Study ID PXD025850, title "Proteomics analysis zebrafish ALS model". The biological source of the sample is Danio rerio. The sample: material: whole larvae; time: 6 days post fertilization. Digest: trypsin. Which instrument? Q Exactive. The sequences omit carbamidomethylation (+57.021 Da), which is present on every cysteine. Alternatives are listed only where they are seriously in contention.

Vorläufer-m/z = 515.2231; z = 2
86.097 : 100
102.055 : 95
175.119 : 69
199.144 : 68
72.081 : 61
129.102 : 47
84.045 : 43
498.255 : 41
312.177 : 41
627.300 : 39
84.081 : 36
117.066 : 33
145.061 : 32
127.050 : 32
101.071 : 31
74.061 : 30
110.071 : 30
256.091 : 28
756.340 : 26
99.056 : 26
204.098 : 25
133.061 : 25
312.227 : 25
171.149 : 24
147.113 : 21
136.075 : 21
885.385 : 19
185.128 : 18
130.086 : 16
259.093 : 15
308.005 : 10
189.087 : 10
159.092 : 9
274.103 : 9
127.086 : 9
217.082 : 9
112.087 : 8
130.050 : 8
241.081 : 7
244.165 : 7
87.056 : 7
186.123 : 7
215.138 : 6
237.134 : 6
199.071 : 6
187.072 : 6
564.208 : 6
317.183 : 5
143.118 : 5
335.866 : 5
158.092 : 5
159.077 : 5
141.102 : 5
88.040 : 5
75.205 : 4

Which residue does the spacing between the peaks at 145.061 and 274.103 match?
Observed 129.042, residue mass 129.043, matched to glutamate (E).

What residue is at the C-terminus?
R, that is, arginine.

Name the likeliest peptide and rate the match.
{"GSEEEWHR": 0.99}

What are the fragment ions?
175.119  y1
312.177  y2
498.255  y3
627.300  y4
756.340  y5
885.385  y6
145.061  b2
274.103  b3
158.092  y1-NH3
127.050  b2-H2O
256.091  b3-H2O
117.066  a2
84.045  imm(E-H2O)
102.055  imm(E)
110.071  imm(H)
112.087  imm(R-NH3)
159.092  imm(W)